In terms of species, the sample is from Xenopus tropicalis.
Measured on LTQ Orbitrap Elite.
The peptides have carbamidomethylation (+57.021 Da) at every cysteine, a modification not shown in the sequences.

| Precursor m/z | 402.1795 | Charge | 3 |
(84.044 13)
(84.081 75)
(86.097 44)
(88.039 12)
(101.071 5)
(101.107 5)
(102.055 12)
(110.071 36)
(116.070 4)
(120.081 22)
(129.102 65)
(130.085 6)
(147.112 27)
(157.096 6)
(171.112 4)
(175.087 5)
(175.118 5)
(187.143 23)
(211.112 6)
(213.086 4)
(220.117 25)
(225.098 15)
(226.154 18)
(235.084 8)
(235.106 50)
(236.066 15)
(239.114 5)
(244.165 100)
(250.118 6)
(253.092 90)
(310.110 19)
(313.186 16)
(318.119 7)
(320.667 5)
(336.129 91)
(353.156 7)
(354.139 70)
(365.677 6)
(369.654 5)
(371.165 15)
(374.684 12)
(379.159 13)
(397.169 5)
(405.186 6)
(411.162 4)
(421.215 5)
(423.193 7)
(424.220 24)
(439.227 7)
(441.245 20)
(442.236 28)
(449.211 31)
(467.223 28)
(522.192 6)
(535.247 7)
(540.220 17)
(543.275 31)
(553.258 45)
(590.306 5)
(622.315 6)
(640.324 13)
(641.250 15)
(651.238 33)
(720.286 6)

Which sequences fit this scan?
- DHTIPTES[+79.9663]PK (prob. 99%)

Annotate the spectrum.
ion	m/z
y1	147.112
y2	244.165
y3	411.162
y5	641.250
y6++	369.654
b2	253.092
b3	354.139
b4	467.223
y1-H2O	129.102
y1-NH3	130.085
y2-H2O	226.154
y3-H3PO4	313.186
y3-H3PO4++	157.096
y4-H2O	522.192
y5-H3PO4	543.275
y6-H3PO4	640.324
y6-H2O	720.286
y6-H3PO4++	320.667
b2-H2O	235.084
b3-H2O	336.129
b4-H2O	449.211
a1	88.039
a2	225.098
a4	439.227
internal-HT	239.114
imm(E-H2O)	84.044
imm(K-NH3)	84.081
imm(L/I)	86.097
imm(K)	101.107
imm(E)	102.055
imm(H)	110.071

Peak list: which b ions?
b2, b3 and b4.

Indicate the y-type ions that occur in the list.
y1, y2, y3, y5 and y6.

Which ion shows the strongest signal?
That's y2 at m/z 244.165, in other words the last 2 residues (PK), charge 1+.